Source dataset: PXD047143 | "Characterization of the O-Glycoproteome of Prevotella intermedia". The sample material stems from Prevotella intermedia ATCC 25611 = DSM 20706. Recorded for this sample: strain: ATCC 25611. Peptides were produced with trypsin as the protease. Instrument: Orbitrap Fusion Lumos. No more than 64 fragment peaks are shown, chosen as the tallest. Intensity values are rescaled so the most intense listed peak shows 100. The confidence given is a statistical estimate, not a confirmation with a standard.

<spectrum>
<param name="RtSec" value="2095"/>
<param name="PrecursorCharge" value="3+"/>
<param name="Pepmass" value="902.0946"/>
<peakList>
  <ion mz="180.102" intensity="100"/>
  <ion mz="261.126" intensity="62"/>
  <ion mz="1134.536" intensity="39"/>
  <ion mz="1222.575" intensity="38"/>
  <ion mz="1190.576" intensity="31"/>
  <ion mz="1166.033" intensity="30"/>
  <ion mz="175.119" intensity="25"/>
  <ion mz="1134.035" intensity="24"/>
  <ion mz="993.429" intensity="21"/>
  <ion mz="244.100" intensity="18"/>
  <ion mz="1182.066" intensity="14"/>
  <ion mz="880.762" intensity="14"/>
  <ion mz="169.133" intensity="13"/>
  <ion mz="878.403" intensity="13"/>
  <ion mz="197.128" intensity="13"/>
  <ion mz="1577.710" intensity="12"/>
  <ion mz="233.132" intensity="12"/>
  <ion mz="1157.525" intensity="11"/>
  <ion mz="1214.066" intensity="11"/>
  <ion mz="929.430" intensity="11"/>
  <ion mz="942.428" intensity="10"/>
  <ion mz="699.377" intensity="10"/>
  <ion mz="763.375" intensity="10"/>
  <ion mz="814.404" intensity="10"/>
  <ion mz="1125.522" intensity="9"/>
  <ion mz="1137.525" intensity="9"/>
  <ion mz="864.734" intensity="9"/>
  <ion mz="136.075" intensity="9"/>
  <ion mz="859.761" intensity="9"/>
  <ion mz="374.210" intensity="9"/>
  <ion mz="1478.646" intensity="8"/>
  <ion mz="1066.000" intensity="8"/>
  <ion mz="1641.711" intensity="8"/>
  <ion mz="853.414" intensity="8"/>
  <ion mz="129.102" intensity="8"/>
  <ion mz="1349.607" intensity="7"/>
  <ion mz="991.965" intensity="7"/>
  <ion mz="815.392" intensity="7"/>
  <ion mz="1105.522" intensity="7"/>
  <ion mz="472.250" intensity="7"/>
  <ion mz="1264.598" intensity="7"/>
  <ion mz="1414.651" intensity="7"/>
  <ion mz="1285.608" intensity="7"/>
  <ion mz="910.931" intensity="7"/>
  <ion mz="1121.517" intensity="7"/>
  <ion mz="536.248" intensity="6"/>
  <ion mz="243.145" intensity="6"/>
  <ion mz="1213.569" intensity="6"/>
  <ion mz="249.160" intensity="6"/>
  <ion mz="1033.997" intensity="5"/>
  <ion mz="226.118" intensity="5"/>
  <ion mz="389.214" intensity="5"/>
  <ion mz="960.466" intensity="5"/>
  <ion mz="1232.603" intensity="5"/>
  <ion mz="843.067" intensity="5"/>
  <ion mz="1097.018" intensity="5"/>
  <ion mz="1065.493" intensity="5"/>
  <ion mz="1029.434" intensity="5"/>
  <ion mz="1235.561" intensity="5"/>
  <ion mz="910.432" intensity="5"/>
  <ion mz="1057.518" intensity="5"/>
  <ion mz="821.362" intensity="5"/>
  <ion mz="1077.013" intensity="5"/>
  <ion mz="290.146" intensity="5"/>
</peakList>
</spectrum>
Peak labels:
immonium Y: 136.075
y1: 175.119
b2-CH4SO: 197.128
a2: 233.132
internal NK: 243.145
b2: 261.126
y2: 290.146
b3: 374.210
y3: 389.214
y4-CH4SO: 472.250
y4: 536.248
y6-CH4SO: 699.377
y6: 763.375
y7-CH4SO: 814.404
y21+++: 815.392
y13++: 821.362
y7: 878.403
p-CH4SO+++: 880.762
y15-CH4SO++: 910.432
y15-CH4SO++ M+1: 910.931
y8-CH4SO: 929.430
y15++: 942.428
y16++: 991.965
y8: 993.429
y9-CH4SO: 1057.518
y17++: 1065.493
y17++ M+1: 1066.000
y19-CH4SO++: 1105.522
y9: 1121.517
y20-CH4SO++: 1134.035
y20-CH4SO++ M+1: 1134.536
y19++: 1137.525
y20-NH3++: 1157.525
y20++: 1166.033
y21-CH4SO++: 1190.576
y21-H2O++: 1213.569
y21-NH3++: 1214.066
y21++: 1222.575
y10: 1235.561
y11-CH4SO: 1285.608
y11: 1349.607
y12-CH4SO: 1414.651
y12: 1478.646
y13-CH4SO: 1577.710
y13: 1641.711
Peptide matches:
#1 IM[Oxidation]LGGSFVNKYENNKDDNIM[Oxidation]VDR - almost certain, 99%
PTMs: oxidation on M2 and oxidation on M20
Error: -0.5 ppm
Matched intensity: 70%
Bond coverage: 18 of 22
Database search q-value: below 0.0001
Residues whose order the peaks leave open: I1-M2, G5-S6, N9-K10, N18-I19